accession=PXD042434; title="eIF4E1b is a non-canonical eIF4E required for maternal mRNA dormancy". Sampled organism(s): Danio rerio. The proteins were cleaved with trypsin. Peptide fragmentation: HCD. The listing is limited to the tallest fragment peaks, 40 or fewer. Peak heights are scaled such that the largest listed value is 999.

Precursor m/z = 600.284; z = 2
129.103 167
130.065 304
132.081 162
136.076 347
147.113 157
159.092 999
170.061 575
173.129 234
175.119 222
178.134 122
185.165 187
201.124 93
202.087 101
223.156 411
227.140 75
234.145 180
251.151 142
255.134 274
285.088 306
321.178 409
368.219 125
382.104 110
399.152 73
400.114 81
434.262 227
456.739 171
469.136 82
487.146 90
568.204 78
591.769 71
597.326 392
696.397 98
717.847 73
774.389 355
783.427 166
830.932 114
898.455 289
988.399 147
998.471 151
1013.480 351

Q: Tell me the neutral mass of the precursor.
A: By the relation M = (m/z − 1.00728) × 2, M is 1198.553 Da.

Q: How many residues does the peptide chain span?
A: Number of residues: 10.

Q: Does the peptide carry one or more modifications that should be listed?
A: Nope.

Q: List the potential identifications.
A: WDDSVYLSSK
Estimated confidence: almost certain, 99%
Runners-up: n/a

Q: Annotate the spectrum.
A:
m/z 129.103: y1-H2O
m/z 136.076: immonium Y
m/z 147.113: y1
m/z 159.092: immonium W
m/z 173.129: LS-CO internal
m/z 201.124: LS internal
m/z 234.145: y2
m/z 321.178: y3
m/z 434.262: y4
m/z 591.769: parent-NH3 2+
m/z 597.326: y5
m/z 696.397: y6
m/z 783.427: y7
m/z 898.455: y8
m/z 1013.480: y9

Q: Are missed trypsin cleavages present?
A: No, none.